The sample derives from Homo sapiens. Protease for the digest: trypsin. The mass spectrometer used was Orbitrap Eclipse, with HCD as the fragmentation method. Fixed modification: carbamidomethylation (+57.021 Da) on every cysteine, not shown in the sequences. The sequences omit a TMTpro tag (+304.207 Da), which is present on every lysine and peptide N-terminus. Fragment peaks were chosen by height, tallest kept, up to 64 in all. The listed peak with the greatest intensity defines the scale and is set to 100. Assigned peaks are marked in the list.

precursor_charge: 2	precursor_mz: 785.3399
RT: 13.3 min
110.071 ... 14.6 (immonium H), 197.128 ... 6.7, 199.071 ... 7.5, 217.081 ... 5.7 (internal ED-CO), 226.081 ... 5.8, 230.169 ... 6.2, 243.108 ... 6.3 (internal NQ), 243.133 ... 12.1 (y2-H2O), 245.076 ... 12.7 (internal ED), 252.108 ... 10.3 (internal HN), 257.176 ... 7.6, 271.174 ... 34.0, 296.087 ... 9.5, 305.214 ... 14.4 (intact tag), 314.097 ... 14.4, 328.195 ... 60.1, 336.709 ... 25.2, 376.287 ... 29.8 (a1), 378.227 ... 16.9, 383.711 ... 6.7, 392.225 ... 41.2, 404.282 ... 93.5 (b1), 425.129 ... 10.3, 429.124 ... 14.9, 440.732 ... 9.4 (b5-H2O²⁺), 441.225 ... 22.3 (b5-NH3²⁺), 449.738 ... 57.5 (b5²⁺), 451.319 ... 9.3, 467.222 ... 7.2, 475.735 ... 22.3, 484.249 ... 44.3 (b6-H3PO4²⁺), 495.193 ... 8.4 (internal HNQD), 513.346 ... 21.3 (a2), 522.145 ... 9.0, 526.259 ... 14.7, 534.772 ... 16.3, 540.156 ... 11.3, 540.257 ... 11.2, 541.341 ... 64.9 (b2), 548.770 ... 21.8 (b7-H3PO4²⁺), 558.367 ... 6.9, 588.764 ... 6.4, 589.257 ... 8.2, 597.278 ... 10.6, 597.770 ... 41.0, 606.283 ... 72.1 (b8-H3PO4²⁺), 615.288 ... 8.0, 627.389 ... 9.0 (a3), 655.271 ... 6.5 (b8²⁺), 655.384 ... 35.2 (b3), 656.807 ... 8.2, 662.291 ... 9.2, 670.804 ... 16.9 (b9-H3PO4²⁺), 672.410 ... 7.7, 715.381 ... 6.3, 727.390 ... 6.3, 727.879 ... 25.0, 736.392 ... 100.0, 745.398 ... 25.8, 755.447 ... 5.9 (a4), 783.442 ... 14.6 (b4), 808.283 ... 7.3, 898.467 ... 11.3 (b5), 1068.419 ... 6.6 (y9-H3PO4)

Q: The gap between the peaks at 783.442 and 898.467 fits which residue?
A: Measured gap 115.025 versus residue mass 115.027: a match to aspartate (D).

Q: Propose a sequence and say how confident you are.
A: VHNQDS(+79.97)EDEL (high)

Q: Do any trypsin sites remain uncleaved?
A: Missed cleavages: none.

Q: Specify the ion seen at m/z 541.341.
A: The annotation at m/z 541.341 is b2, which stands for the first 2 residues (VH), charge 1+.

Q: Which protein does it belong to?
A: BBSome complex assembly protein BBS10 (BBS10, Q8TAM1), residues 714 to 723.

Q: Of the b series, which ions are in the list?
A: b1, b2, b3, b4, b5 and b8.